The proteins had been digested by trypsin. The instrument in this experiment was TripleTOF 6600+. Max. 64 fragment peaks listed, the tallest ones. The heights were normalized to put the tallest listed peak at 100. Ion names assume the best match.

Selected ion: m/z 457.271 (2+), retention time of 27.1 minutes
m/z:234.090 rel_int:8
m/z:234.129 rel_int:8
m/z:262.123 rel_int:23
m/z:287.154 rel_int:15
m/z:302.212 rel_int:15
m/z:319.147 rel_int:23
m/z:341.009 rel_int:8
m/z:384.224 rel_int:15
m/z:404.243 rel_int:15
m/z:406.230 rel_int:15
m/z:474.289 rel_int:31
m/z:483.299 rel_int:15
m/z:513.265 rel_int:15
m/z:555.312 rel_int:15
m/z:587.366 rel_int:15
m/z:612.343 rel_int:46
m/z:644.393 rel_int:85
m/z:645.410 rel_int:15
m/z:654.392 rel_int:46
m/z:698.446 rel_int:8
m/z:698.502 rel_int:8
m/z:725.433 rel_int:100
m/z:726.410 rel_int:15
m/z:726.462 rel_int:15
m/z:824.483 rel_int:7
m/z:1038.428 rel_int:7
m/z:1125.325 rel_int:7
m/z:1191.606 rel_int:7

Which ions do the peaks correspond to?
y3 +LVA 302.212, b5 384.224, b6 +V 483.299, b7 +E 612.343, b8 +L 725.433, b9 +V 824.483

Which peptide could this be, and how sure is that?
AVGGVVELVA - 99%

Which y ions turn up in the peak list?
y3.

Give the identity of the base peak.
mz=725.433; ion=b8; description=the first 8 residues (AVGGVVEL), charge 1+

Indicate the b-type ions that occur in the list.
b5, b6, b7, b8 and b9.

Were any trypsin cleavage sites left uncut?
No missed cleavages.